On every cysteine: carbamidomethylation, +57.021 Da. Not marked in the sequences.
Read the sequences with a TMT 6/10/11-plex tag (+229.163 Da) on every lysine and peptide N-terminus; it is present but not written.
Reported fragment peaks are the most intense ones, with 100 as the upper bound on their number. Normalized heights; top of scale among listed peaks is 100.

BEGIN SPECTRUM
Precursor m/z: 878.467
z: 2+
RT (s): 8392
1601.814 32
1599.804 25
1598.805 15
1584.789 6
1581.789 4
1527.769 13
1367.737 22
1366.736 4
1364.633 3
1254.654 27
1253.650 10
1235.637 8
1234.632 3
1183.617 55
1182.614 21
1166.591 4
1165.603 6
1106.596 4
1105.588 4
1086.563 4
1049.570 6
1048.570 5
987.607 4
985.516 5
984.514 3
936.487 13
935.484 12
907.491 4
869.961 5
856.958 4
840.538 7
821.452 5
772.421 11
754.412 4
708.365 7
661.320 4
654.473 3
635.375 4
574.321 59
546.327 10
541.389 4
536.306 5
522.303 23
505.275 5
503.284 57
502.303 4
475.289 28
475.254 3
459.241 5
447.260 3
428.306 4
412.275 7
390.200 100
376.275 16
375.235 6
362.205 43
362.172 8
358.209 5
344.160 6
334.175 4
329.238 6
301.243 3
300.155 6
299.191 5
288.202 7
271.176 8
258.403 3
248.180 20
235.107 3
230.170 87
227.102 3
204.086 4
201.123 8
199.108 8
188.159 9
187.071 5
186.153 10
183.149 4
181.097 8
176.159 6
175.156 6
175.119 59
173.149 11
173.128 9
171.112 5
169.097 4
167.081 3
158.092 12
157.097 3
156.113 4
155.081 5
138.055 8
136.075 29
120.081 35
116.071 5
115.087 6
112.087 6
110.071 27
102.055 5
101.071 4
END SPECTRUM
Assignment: CLAPTYLGEFSLR
Confidence: very high, 99%
Alternatives: n/a
Modified residues: only the fixed ones
Elemental formula: C77[13C]4H127N18[15N]O22S
Calculated monoisotopic mass: 1754.9228 Da
Intensity explained: 64%
Species: Mus musculus
Assignments: 390.200: b1, 230.170: cleaved tag, 175.119: y1, 574.321: b3, 503.284: b2, 362.205: a1, 120.081: immonium F, 136.075: immonium Y, 475.289: a2, 522.303: y4, 1182.614: y10, 936.487: b6 isotope, 158.092: y1-NH3, 935.484: b6, 772.421: b5, 1253.650: y11, 546.327: a3, 173.128: internal SL-CO, 271.176: y2-NH3, 362.172: internal PTY, 1235.637: y11-H2O, 201.123: internal SL, 199.108: internal PT, 181.097: internal PT-H2O, 288.202: y2, 708.365: y6, 112.087: immonium R-NH3, 344.160: internal PTY-H2O, 1049.570: b7 isotope, 300.155: internal LGE, 375.235: y3, 869.961: precursor-NH3++, 171.112: internal LG, 358.209: y3-NH3, 821.452: y7, 187.071: internal GE, 505.275: y4-NH3, 1048.570: b7, 102.055: immonium E, 754.412: b5-H2O, 661.320: internal PTYLGE, 1366.736: y12, 1106.596: b8 isotope, 907.491: a6, 169.097: internal AP, 334.175: internal YLG, 1105.588: b8, 1234.632: b9, 235.107: internal FS, 475.254: internal PTYL, 984.514: y8

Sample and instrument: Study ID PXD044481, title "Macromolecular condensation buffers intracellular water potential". Derived from Mus musculus. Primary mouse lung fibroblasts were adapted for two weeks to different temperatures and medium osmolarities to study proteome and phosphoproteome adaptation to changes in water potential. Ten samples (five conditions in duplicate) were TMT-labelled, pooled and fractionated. The sample: material: primary lung fibroblasts; tmt channels: control, hypoosmotic, hyperosmotic, low temperature, high temperature (duplicates) mixed in one run. Protease: trypsin. Fragment spectra were generated by HCD and measured on Q Exactive.